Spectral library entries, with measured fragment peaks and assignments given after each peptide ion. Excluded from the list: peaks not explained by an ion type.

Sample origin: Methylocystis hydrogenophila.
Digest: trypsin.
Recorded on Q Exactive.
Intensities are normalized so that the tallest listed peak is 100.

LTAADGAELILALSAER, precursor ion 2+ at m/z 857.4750
* 872.520  100% y8
* 1114.646  97% y10
* 759.440  96% y7
* 1242.710  84% y12
* 1357.737  83% y13
* 985.606  82% y9
* 268.166  75% b3-H2O
* 197.129  68% b2-H2O
* 646.352  65% y6
* 462.229  50% y4
* 175.119  48% y1
* 575.316  41% y5
* 1428.779  41% y14
* 215.138  35% b2
* 187.144  29% a2
* 1499.803  28% y15
* 1185.692  24% y11
* 286.176  24% b3
* 472.240  21% b5
* 244.130  20% internal-TAA
* 824.423  19% b9-H2O
* 357.214  18% b4
Est. probability: 99%

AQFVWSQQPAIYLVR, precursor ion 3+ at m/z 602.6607
* 831.508  100% y7
* 200.103  39% b2
* 347.171  29% b3
* 159.092  25% immonium W
* 550.334  23% y4
* 663.419  22% y5
* 175.119  17% y1
* 734.457  17% y6
* 216.098  15% internal-SQ
* 183.077  14% b2-NH3
* 446.237  12% b4
* 416.257  11% y7^2+
* 959.558  11% y8
* 169.097  10% internal-PA
* 632.318  10% b5
* 136.076  9% immonium Y
* 226.119  9% internal-QP
* 219.149  8% internal-FV-CO
* 1174.663  7% y10
* 141.102  7% internal-PA-CO
* 344.157  6% internal-SQQ
* 247.144  4% internal-FV
Est. probability: 99%